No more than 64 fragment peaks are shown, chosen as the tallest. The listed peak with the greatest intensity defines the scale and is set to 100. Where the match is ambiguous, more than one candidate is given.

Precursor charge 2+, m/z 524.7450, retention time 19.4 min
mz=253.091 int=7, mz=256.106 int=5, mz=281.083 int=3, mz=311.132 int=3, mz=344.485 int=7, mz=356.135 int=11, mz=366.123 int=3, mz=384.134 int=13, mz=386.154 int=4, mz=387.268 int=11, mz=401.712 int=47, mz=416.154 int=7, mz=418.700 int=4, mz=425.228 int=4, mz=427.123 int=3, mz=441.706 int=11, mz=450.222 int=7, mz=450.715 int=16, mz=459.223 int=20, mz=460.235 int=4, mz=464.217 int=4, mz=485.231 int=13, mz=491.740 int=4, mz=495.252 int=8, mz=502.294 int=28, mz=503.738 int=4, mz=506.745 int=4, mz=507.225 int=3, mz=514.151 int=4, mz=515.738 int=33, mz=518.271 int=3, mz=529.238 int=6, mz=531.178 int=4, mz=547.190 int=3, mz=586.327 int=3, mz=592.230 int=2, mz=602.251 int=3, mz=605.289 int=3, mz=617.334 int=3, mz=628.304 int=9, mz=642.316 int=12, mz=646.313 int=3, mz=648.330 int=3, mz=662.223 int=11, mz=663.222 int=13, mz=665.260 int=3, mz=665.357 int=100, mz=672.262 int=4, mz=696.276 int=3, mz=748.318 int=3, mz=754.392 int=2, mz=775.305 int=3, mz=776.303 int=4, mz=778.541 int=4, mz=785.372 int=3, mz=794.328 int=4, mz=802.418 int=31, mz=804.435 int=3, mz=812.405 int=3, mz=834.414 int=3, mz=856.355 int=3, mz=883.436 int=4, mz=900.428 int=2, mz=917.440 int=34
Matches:
#1 MDHYDIVR [firm]
Mass error: -5.1 ppm
Intensity explained: 68%
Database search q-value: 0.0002
Protein match: Minor tail protein (25, Q9B096)
Location: 109-116
Protein's organism: Mycobacterium phage
Precursor neutral mass: 1047.475 Da
Order not shown by the fragments: V7-R8
Ion assignments:
mz=253.091 int=7 id=DH internal, mz=256.106 int=5 id=?, mz=281.083 int=3 id=?, mz=311.132 int=3 id=?, mz=344.485 int=7 id=?, mz=356.135 int=11 id=a3, mz=366.123 int=3 id=b3-H2O, mz=384.134 int=13 id=b3, mz=386.154 int=4 id=?, mz=387.268 int=11 id=y3, mz=401.712 int=47 id=y6^2, mz=416.154 int=7 id=DHY internal, mz=418.700 int=4 id=?, mz=425.228 int=4 id=?, mz=427.123 int=3 id=?, mz=441.706 int=11 id=?, mz=450.222 int=7 id=y7-H2O^2, mz=450.715 int=16 id=y7-NH3^2, mz=459.223 int=20 id=y7^2, mz=460.235 int=4 id=?, mz=464.217 int=4 id=?, mz=485.231 int=13 id=?, mz=491.740 int=4 id=?, mz=495.252 int=8 id=?, mz=502.294 int=28 id=y4, mz=503.738 int=4 id=?, mz=506.745 int=4 id=?, mz=507.225 int=3 id=?, mz=514.151 int=4 id=?, mz=515.738 int=33 id=precursor-H2O^2, mz=518.271 int=3 id=?, mz=529.238 int=6 id=HYDI internal, mz=531.178 int=4 id=DHYD internal, mz=547.190 int=3 id=b4, mz=586.327 int=3 id=?, mz=592.230 int=2 id=?, mz=602.251 int=3 id=?, mz=605.289 int=3 id=?, mz=617.334 int=3 id=?, mz=628.304 int=9 id=?, mz=642.316 int=12 id=?, mz=646.313 int=3 id=?, mz=648.330 int=3 id=y5-NH3, mz=662.223 int=11 id=b5, mz=663.222 int=13 id=?, mz=665.260 int=3 id=?, mz=665.357 int=100 id=y5, mz=672.262 int=4 id=?, mz=696.276 int=3 id=?, mz=748.318 int=3 id=?, mz=754.392 int=2 id=?, mz=775.305 int=3 id=b6, mz=776.303 int=4 id=?, mz=778.541 int=4 id=?, mz=785.372 int=3 id=?, mz=794.328 int=4 id=?, mz=802.418 int=31 id=y6, mz=804.435 int=3 id=?, mz=812.405 int=3 id=?, mz=834.414 int=3 id=?, mz=856.355 int=3 id=b7-H2O, mz=883.436 int=4 id=?, mz=900.428 int=2 id=y7-NH3, mz=917.440 int=34 id=y7

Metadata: The origin of the sample is Mycobacterium phage Bxb1. Sample details: material: purified phage particles; extract: SDS lysate, S-trap tryptic digest. The protease used was trypsin. The instrument was timsTOF Pro 2.